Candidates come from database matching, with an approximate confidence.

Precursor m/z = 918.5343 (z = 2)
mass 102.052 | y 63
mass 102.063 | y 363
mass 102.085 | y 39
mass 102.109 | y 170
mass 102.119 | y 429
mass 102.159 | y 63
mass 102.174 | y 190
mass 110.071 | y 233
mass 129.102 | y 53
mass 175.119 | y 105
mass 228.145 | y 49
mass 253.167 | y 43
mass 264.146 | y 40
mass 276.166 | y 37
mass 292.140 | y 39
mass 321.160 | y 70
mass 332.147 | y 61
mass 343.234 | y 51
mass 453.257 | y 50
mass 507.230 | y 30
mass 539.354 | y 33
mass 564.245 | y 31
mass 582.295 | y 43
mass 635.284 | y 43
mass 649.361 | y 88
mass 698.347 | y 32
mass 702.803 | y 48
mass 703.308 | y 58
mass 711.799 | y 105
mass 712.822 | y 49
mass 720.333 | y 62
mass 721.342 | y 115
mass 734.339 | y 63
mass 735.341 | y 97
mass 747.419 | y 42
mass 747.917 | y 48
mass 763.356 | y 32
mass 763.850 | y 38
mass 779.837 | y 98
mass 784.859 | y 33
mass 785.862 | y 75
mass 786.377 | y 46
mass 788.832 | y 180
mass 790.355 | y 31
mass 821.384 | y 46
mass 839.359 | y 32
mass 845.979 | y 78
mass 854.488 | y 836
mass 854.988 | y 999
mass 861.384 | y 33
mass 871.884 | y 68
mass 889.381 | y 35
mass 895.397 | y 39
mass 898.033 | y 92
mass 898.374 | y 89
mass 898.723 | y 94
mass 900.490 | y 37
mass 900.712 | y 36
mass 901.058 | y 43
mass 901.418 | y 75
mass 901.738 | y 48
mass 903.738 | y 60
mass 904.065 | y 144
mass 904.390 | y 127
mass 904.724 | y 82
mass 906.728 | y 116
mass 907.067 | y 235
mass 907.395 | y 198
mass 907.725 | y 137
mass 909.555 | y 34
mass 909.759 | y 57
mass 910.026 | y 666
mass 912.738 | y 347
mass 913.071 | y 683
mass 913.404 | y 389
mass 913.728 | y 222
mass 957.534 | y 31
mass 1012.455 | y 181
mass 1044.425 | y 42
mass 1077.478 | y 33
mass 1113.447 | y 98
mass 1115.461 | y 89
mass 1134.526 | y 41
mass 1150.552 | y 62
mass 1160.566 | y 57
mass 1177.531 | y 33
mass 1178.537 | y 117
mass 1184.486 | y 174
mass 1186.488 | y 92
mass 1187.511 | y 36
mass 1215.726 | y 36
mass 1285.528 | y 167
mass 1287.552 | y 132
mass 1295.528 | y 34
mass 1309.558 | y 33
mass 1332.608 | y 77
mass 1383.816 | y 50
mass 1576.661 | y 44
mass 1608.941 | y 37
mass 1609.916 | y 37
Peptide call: RAPQPAPAPAPSRPVPVK (90%)
PTMs: none
Chemical formula: C83H138N26O21
Calculated monoisotopic mass: 1835.0530 Da
Cleavages seen: 6 of 17
Protein match: Translation initiation factor IF-2 (infB, B2UQQ3)
Species: Akkermansia muciniphila
Precursor neutral mass: 1835.054 Da
Stretches of unproven order: R1-A2, P3-Q4, P5-A6, P7-A10, P11-R13, P14-V15, P16-K18
Explained peaks: 129.102 y1-H2O, 228.145 b2, 343.234 y3, 453.257 b4, 539.354 y5, 649.361 b13++, 747.419 b15++, 747.917 y15-NH3++, 910.026 precursor-NH3++, 957.534 b10, 1215.726 y12, 1383.816 y14, 1608.941 y16

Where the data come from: organism=Akkermansia muciniphila ATCC BAA-835. Recorded for this sample: strain: MucT (ATCC BAA-835); material: cells; medium: basal medium; treatment: vehicle control; time: 21 h. For digestion, trypsin was used. Spectra were recorded on Orbitrap Exploris 480 using HCD fragmentation.